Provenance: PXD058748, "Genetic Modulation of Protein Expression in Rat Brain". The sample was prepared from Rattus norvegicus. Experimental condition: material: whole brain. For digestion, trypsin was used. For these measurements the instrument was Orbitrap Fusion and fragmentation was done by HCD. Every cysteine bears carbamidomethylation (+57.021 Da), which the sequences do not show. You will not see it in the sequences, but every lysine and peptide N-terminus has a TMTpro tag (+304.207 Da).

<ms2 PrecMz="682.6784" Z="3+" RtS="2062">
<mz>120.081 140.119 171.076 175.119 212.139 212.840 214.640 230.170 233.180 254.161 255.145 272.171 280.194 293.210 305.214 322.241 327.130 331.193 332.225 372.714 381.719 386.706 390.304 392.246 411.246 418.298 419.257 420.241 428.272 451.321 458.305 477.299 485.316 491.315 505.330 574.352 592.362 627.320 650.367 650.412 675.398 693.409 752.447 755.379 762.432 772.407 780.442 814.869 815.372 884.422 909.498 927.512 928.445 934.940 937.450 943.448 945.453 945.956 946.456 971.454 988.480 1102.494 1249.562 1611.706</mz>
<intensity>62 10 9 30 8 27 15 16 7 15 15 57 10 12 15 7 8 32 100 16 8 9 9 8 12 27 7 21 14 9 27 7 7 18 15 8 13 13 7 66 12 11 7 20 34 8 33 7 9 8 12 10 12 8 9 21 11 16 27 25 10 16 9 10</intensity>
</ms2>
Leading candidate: LSSTSFMSEQSERPR (very strong, 99%)
Chemical formula: C79[13C]7H141N23[15N]2O30S | Theoretical neutral mass: 2045.0172 Da | Precursor mass error: -1.9 ppm | Bonds covered: 11 of 14 | Protein: Regulating synaptic membrane exocytosis protein 1 (Rims1, Q9JIR4) | Position in protein: 1282-1296
Peak annotations: 120.08 F immonium, 175.12 y1, 214.64 y3++, 254.16 y2-H2O, 255.15 y2-NH3, 272.17 y2, 305.21 whole tag, 386.71 y6++, 390.30 a1, 411.25 y3-NH3, 418.30 b1, 428.27 y3, 505.33 b2, 574.35 b3-H2O, 592.36 b3, 627.32 y5-NH3, 675.40 b4-H2O, 693.41 b4, 752.45 a5, 755.38 y6-NH3, 762.43 b5-H2O, 772.41 y6, 780.44 b5, 814.87 y14++, 815.37 y14++ isotope, 884.42 y7-NH3, 909.50 b6-H2O, 927.51 b6, 971.45 y8-NH3, 988.48 y8, 1102.49 y9-NH3, 1249.56 y10-NH3, 1611.71 y14-NH3